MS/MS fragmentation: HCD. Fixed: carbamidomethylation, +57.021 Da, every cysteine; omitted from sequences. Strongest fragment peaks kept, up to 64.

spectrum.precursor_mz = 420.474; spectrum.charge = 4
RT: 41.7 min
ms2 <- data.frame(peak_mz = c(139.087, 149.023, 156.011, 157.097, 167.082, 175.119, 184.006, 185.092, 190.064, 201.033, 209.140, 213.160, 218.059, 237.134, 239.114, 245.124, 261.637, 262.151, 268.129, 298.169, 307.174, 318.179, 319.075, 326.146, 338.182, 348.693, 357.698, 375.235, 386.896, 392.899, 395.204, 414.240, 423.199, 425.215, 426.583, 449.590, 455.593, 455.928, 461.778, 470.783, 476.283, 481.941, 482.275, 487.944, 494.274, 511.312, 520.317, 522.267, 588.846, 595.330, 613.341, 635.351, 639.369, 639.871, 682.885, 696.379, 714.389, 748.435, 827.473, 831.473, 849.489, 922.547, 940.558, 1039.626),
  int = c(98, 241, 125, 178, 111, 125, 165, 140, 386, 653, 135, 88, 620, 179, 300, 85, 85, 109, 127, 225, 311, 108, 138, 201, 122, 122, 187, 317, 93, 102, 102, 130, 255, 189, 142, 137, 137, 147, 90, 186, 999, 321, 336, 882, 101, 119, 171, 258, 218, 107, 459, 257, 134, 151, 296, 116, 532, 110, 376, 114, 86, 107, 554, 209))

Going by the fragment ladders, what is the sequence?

With a charge of 4+, the precursor at m/z 420.474 amounts to 1677.867 Da as a neutral molecule.

y series read C-terminus first; origin at water plus a proton (19.018):
y1 175.119: +156.101 = R
y2 262.151: +87.032 = S
y3 375.235: +113.084 = L/I
y4 476.283: +101.048 = T
y5 613.341: +137.058 = H
y6 714.389: +101.048 = T
y7 827.473: +113.084 = L/I
y8 940.558: +113.085 = L/I
y9 1039.626: +99.068 = V
MH+ exceeds the last y ion by 639.25, corresponding to residues left unassigned

Combined: [639.25 Da]VLLTHTLSR. These steps give only the mass of each gap. Each L may be isoleucine.

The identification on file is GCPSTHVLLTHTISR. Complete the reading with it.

639.25 = GC[Carbamidomethyl]PSTH (calculated 639.243)
Total: 1677.862 Da calculated, 1677.867 Da from the precursor.

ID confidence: 99%
Peak assignments:
157.097: PS-CO internal
167.082: PS-H2O internal
175.119: y_1
185.092: PS internal
190.064: a_2
209.140: HV-CO internal
213.160: VL internal
218.059: b_2
237.134: HV internal
239.114: TH internal
245.124: y_2-NH3
262.151: y_2
298.169: y_5-H2O++
307.174: y_5++
326.146: STH internal
338.182: THV internal
348.693: y_6-H2O++
357.698: y_6++
375.235: y_3
392.899: y_10+++
414.240: y_7++
423.199: PSTH internal
425.215: STHV internal
426.583: y_11+++
455.593: y_12+++
455.928: y_12+++ isotope
461.778: y_8-H2O++
470.783: y_8++
476.283: y_4
487.944: y_13+++
511.312: y_9-H2O++
520.317: y_9++
522.267: PSTHV internal
588.846: y_10++
595.330: y_5-H2O
613.341: y_5
635.351: PSTHVL internal
639.369: y_11++
639.871: y_11++ isotope
682.885: y_12++
696.379: y_6-H2O
714.389: y_6
827.473: y_7
922.547: y_8-H2O
940.558: y_8
1039.626: y_9